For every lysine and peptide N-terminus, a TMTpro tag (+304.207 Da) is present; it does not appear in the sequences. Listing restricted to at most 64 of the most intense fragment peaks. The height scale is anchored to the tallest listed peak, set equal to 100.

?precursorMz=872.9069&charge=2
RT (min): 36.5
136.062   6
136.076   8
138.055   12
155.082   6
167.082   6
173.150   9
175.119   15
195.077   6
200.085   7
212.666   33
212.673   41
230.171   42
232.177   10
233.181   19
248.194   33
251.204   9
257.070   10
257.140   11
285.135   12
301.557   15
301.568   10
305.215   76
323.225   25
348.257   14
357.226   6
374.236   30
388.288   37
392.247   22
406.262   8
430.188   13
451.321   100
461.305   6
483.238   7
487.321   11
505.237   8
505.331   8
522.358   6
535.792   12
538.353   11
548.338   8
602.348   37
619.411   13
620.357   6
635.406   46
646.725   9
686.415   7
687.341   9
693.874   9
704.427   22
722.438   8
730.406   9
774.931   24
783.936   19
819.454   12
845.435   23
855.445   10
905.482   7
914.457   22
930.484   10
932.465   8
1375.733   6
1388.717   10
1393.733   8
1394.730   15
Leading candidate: S[Phospho]LDQDS[Phospho]PSK
Probability: 99%
Runners-up: none in contention
Precursor error: +0.8 ppm
Share of listed intensity explained: 32%
Protein match: Bridge-like lipid transfer protein family member 1 (Bltp1, A2AAE1)
Organism: Mus musculus
Precursor neutral mass: 1743.799 Da
Order not fixed by the main ion series: S1-S6
Peak identities:
136.062   6 = ?
136.076   8 = ?
138.055   12 = ?
155.082   6 = ?
167.082   6 = ?
173.150   9 = ?
175.119   15 = ?
195.077   6 = ?
200.085   7 = ?
212.666   33 = ?
212.673   41 = ?
230.171   42 = ?
232.177   10 = ?
233.181   19 = ?
248.194   33 = ?
251.204   9 = ?
257.070   10 = ?
257.140   11 = ?
285.135   12 = ?
301.557   15 = ?
301.568   10 = ?
305.215   76 = cleaved tag
323.225   25 = ?
348.257   14 = ?
357.226   6 = ?
374.236   30 = ?
388.288   37 = ?
392.247   22 = ?
406.262   8 = ?
430.188   13 = ?
451.321   100 = y1
461.305   6 = ?
483.238   7 = ?
487.321   11 = b2-H3PO4
505.237   8 = ?
505.331   8 = ?
522.358   6 = ?
535.792   12 = ?
538.353   11 = y2
548.338   8 = ?
602.348   37 = b3-H3PO4
619.411   13 = ?
620.357   6 = ?
635.406   46 = y3
646.725   9 = ?
686.415   7 = ?
687.341   9 = ?
693.874   9 = ?
704.427   22 = y4-H3PO4
722.438   8 = ?
730.406   9 = b4-H3PO4
774.931   24 = ?
783.936   19 = ?
819.454   12 = y5-H3PO4
845.435   23 = b5-H3PO4
855.445   10 = ?
905.482   7 = ?
914.457   22 = ?
930.484   10 = ?
932.465   8 = ?
1375.733   6 = ?
1388.717   10 = ?
1393.733   8 = ?
1394.730   15 = ?

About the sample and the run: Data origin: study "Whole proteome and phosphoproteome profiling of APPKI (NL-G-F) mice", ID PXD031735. Taxonomy: Mus musculus. Sample conditions: material: brain. Proteolytic enzyme: trypsin. The instrument was Q Exactive HF, and the fragmentation method was HCD.